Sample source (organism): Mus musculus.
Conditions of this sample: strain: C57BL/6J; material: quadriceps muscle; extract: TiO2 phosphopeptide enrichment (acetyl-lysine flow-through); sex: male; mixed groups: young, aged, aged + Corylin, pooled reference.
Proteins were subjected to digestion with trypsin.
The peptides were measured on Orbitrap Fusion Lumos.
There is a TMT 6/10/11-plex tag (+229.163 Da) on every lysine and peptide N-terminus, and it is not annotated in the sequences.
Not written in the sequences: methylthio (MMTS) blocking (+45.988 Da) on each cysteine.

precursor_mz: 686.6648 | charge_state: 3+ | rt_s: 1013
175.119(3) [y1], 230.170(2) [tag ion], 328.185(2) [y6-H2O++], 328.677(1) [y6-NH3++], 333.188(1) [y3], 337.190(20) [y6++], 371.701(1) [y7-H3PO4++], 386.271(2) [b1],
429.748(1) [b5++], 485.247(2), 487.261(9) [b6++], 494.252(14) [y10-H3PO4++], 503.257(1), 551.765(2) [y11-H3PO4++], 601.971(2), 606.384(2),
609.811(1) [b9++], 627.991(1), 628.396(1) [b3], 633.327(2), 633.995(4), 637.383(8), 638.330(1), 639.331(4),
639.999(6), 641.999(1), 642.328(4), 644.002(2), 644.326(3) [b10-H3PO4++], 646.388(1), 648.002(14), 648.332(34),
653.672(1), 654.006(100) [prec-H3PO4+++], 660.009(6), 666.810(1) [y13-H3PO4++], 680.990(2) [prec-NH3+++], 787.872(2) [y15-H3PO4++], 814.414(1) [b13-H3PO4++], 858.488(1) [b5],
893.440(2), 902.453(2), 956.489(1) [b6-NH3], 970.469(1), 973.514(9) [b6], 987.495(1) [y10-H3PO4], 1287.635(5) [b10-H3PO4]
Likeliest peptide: RLETEDTSGS[Phospho]PSRASR [very likely]
Modifications: phosphorylation on S10 | Monoisotopic mass: 2056.9742 Da | Error: -0.8 ppm | Explained intensity: 65%